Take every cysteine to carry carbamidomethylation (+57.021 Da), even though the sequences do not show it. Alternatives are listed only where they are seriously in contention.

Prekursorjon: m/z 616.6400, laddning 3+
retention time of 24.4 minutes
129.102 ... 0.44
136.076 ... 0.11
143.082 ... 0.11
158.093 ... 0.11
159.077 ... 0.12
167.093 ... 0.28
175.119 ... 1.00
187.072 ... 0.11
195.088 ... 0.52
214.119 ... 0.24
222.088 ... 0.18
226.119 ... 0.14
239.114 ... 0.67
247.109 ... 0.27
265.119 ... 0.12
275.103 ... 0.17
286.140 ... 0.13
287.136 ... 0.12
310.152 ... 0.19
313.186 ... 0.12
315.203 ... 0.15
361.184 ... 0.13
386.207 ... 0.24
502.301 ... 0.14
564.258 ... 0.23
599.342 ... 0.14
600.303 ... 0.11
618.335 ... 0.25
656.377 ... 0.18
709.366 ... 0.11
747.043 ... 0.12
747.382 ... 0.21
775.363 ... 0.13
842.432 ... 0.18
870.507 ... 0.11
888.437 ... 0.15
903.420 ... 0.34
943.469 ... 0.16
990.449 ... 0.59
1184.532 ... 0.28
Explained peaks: {"175.119": "y1 +R", "361.184": "y3 +AD", "775.363": "y7", "903.420": "y9 +GA", "990.449": "y10 +S", "564.258": "y11++ +H", "1184.532": "y12 +G", "239.114": "b2 +TH", "310.152": "b3 +A", "158.093": "y1-NH3", "143.082": "int(AA)", "159.077": "int(GE-CO)", "167.093": "int(GH-CO)", "187.072": "int(GE)", "195.088": "int(GH)", "214.119": "int(AAA)", "286.140": "int(GEV)", "313.186": "int(AAAV)"}
Top hit: THAAAVLGHSGAGEVEADR
Match probability: 99%
Modified residues: none; Elemental formula: C76H122N26O28; Theoretical neutral mass: 1846.8922 Da; Precursor mass error: +3.2 ppm; Matched intensity: 58%; Backbone bonds with an ion: 9 of 18; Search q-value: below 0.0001; Order taken from the database: T1-H2, A4-L7, G11-A12, G13-E16, A17-D18

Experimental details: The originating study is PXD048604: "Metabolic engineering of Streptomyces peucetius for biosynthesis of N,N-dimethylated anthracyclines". Biological source: Streptomyces peucetius subsp. caesius. Enzymatic digestion was performed using trypsin. Setup: Q Exactive HF, HCD.